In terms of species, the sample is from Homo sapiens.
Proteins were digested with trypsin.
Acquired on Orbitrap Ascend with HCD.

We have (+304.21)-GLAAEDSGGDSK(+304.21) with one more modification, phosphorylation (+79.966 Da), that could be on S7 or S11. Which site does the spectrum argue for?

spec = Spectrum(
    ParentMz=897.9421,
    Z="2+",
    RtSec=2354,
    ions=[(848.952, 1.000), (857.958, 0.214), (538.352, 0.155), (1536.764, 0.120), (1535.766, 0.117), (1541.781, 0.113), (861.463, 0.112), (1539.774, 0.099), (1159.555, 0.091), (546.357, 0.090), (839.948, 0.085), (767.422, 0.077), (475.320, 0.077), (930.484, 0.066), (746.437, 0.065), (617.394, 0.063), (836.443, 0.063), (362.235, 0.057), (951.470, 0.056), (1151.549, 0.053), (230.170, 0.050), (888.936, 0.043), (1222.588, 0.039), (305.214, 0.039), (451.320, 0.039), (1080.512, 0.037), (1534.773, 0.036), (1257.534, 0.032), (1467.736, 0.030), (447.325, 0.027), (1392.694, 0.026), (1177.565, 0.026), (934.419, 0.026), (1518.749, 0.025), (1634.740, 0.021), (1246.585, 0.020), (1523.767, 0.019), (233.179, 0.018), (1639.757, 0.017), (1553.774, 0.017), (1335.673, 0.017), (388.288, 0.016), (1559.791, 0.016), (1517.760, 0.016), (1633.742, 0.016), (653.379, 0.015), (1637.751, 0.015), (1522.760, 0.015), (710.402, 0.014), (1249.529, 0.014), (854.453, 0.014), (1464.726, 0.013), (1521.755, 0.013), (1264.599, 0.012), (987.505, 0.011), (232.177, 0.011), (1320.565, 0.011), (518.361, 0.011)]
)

y2 at 538.352, y5 at 767.422 and b10 at 1257.534 can be explained by S7 but not by S11. (+304.21)-GLAAEDS(+79.97)GGDSK(+304.21), modified at S7.

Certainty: 0.99
Fragment matches: 451.32 [y1] | 538.35 [y2] | 653.38 [y3] | 710.40 [y4] | 767.42 [y5] | 934.42 [y6] | 1249.53 [y9] | 1320.57 [y10] | 362.24 [b1] | 475.32 [b2] | 546.36 [b3] | 617.39 [b4] | 746.44 [b5] | 861.46 [b6] | 1257.53 [b10] | 836.44 [y6-H3PO4] | 951.47 [y7-H3PO4] | 1080.51 [y8-H3PO4] | 1151.55 [y9-H3PO4] | 1222.59 [y10-H3PO4] | 1335.67 [y11-H3PO4] | 930.48 [b7-H3PO4] | 987.51 [b8-H3PO4] | 1159.56 [b10-H3PO4] | 1246.59 [b11-H3PO4] | 447.33 [a2] | 518.36 [a3] | 848.95 [parent-H3PO4 2+] | 888.94 [parent-H2O 2+] | 305.21 [cleaved tag]